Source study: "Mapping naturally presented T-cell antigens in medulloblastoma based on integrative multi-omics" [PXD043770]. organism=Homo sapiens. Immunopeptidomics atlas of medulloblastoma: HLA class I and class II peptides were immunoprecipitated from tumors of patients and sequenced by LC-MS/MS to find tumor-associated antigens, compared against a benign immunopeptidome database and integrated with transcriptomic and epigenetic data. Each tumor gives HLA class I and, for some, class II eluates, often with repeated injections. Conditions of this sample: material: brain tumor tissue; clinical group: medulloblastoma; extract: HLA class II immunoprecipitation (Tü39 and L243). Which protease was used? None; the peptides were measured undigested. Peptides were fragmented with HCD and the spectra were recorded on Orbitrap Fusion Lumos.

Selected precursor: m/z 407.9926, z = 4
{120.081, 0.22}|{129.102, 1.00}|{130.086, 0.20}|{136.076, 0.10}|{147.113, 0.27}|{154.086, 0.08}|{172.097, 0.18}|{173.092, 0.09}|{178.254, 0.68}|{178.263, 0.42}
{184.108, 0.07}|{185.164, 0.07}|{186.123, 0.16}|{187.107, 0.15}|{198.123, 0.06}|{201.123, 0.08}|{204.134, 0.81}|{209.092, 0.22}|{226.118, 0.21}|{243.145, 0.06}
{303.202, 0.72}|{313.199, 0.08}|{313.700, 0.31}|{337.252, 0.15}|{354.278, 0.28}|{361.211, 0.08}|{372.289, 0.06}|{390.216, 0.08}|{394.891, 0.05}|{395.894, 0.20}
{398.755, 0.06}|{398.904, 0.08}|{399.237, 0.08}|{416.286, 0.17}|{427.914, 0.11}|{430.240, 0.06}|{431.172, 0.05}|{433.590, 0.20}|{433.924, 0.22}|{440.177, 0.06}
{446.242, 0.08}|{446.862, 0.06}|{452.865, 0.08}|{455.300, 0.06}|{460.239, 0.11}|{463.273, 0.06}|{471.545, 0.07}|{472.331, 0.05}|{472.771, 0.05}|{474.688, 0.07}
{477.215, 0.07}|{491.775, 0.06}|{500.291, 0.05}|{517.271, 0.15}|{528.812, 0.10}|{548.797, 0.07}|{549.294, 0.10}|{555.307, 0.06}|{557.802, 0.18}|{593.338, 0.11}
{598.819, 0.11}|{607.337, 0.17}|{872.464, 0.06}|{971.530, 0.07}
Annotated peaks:
147.113	y1
204.134	y2
303.202	y3
416.286	y4
243.145	b2
500.291	b8^2
557.802	b9^2
607.337	b10^2
129.102	y1-18
130.086	y1-17
186.123	y2-18
187.107	y2-17
226.118	b2-17
491.775	b8-17^2
548.797	b9-18^2
549.294	b9-17^2
598.819	b10-17^2
136.076	Imm-Y
Candidate: NKSKYHLKDVIVGK
Estimated probability: 99%
Modified residues: none
Formula: C74H125N21O20
Mass error: +0.2 ppm
Share of listed intensity explained: 45%
Bond coverage: 7 of 13
Order taken from the database: N1-K2, S3-K8